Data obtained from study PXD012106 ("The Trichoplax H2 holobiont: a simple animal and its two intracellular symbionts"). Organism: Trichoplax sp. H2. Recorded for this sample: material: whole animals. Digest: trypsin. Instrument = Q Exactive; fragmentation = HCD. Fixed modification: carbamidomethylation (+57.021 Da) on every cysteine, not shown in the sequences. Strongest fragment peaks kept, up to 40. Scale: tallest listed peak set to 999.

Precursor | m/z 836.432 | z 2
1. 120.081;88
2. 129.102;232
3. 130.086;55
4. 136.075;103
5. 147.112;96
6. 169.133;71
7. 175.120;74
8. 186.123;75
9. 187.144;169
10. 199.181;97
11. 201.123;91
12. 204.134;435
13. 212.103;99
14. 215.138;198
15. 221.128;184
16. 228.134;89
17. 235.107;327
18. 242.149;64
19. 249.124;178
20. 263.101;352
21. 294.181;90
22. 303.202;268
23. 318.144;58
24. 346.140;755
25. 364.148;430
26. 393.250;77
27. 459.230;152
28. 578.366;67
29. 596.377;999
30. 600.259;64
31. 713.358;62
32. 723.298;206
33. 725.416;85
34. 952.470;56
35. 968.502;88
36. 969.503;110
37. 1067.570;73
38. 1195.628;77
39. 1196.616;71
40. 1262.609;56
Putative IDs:
* DFTIQVNEEPPVVGK (99%)
Formula: C75H118N18O25 | Theoretical neutral mass: 1670.8516 Da | Explained intensity: 79% | Backbone bonds with an ion: 10 of 14 | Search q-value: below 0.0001 | Measured neutral mass: 1670.849 Da
Fragment assignments: 147.112 is y_1; 204.134 is y_2; 303.202 is y_3; 596.377 is y_6; 725.416 is y_7; 968.502 is y_9; 1067.570 is y_10; 1195.628 is y_11; 263.101 is b_2; 364.148 is b_3; 129.102 is y_1-H2O; 130.086 is y_1-NH3; 186.123 is y_2-H2O; 346.140 is b_3-H2O; 235.107 is a_2; 187.144 is internal-TI-CO; 215.138 is internal-TI; 221.128 is internal-FT-CO; 228.134 is internal-QV; 242.149 is internal-IQ; 249.124 is internal-FT; 294.181 is internal-PPV; 393.250 is internal-PPVV; 120.081 is immonium F